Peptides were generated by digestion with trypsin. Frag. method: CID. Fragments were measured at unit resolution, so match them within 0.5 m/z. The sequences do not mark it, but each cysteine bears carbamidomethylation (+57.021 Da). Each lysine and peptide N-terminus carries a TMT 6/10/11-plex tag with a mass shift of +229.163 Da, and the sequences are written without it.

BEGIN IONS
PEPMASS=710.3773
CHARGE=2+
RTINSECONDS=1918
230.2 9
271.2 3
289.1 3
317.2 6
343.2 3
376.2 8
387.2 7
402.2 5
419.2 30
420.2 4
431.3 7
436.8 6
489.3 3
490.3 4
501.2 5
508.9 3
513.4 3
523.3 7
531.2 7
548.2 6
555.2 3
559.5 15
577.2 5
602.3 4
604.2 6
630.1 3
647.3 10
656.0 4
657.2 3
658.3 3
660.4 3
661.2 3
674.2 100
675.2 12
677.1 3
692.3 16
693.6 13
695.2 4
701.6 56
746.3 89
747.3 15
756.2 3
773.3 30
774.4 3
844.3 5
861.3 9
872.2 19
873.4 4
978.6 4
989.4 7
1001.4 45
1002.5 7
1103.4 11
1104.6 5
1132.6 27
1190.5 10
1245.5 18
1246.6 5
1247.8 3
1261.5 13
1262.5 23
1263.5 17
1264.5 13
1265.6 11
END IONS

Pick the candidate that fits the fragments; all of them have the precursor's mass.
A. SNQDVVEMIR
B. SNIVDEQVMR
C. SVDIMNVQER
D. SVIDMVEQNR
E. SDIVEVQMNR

SNQDVVEMIR, labeled A. Matching b and y ions: 16 for A, 5 for B, 4 for C, 4 for D and 9 for E.

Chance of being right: 99%
Explained peaks: y2-17 (271.2), a1 (289.1), b1 (317.2), y3 (419.2), y3 13C (420.2), y4 (548.2), y5 (647.3), b4 (674.2), b4 13C (675.2), precursor-18^2 (701.6), y6 (746.3), y6 13C (747.3), b5 (773.3), b5 13C (774.4), y7 (861.3), b6 (872.2), b6 13C (873.4), y8 (989.4), b7 (1001.4), b7 13C (1002.5), y9 (1103.4), y9 13C (1104.6), b8 (1132.6), b9 (1245.5), b9 13C (1246.6)